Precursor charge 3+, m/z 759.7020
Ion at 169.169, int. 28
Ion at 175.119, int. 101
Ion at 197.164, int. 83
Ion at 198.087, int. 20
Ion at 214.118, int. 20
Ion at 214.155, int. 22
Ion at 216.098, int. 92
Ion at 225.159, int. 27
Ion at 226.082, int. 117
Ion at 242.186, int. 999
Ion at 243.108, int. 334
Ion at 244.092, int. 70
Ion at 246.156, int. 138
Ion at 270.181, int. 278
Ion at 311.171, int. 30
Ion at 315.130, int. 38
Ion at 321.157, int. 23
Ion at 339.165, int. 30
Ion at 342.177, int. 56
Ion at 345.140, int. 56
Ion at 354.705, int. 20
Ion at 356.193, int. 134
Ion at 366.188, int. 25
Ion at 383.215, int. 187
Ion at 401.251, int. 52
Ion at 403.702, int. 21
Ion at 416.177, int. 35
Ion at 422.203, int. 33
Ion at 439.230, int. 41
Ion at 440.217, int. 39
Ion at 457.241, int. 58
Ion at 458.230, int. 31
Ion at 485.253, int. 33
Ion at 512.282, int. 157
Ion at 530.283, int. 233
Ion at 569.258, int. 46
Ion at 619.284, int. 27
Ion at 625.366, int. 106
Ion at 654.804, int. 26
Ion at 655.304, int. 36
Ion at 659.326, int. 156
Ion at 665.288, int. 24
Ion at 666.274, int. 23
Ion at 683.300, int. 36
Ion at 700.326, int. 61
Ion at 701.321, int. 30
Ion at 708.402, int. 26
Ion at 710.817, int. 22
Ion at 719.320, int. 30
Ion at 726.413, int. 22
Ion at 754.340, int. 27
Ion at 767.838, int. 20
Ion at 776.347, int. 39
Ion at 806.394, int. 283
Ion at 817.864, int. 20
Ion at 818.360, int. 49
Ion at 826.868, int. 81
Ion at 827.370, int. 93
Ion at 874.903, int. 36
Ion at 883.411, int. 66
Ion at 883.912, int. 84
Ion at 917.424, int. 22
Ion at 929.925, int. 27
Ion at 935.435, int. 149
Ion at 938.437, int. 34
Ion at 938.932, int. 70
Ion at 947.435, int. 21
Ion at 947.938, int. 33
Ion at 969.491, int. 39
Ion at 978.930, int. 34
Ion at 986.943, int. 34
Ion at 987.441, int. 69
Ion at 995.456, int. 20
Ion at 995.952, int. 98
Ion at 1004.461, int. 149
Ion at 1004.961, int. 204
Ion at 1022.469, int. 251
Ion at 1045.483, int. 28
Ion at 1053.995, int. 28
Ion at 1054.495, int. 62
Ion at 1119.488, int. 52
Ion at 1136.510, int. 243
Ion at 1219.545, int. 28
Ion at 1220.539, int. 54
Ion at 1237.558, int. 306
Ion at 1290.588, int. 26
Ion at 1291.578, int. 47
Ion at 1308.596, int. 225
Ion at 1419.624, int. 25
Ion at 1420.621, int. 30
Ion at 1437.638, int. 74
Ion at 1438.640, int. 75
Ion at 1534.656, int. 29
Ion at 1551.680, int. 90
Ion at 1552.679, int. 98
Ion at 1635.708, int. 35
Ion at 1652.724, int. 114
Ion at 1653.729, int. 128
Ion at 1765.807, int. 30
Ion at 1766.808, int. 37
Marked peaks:
y1 175.12
y2 246.16
y3 383.22
y4 530.28
y5 659.33
y6 806.39
y6 2+ 403.70
y7 935.44
y8 1022.47
y9 1136.51
y10 1237.56
y10 2+ 619.28
y11 1308.60
y11 2+ 654.80
y12 1437.64
y12 2+ 719.32
y13 1551.68
y13 2+ 776.35
y14 1652.72
y14 2+ 826.87
y15 1765.81
y15 2+ 883.41
y16 2+ 947.44
y17 2+ 1004.46
y18 2+ 1054.00
b2 270.18
b4 512.28
b5 625.37
b6 726.41
b8 969.49
y3-NH3 366.19
y5-H2O 2+ 321.16
y7-H2O 917.42
y9-NH3 1119.49
y10-H2O 1219.55
y10-NH3 1220.54
y11-H2O 1290.59
y11-NH3 1291.58
y12-H2O 1419.62
y12-NH3 1420.62
y13-NH3 1534.66
y13-NH3 2+ 767.84
y14-NH3 1635.71
y14-H2O 2+ 817.86
y14-NH3 2+ 818.36
y15-NH3 2+ 874.90
y16-H2O 2+ 938.44
y16-NH3 2+ 938.93
y17-H2O 2+ 995.46
y17-NH3 2+ 995.95
y18-NH3 2+ 1045.48
b6-H2O 708.40
a2 242.19
TN-H2O internal 198.09
VN internal 214.12
TN internal 216.10
NE-H2O internal 226.08
NQ internal 243.11
NE internal 244.09
NEA internal 315.13
VNQ internal 342.18
TNE internal 345.14
NQL internal 356.19
TNEA internal 416.18
NQLT internal 457.24
y11 2+ isotope 655.30
y14 2+ isotope 827.37
y15 2+ isotope 883.91
y16 2+ isotope 947.94
y17 2+ isotope 1004.96
y18 2+ isotope 1054.50
y12 isotope 1438.64
y13 isotope 1552.68
y14 isotope 1653.73
y15 isotope 1766.81
Best match: (cam)-IVNQLTNEATNSEFEFHAR
Assignment confidence: 85%
Mods: carbamidomethylation on the N-terminus
Chemical formula: C98H149N29O34
Precursor error: +0.9 ppm
Share of listed intensity explained: 89%
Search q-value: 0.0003
Measured neutral mass: 2276.084 Da

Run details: This one is from Arabidopsis thaliana. The proteins had been digested by trypsin.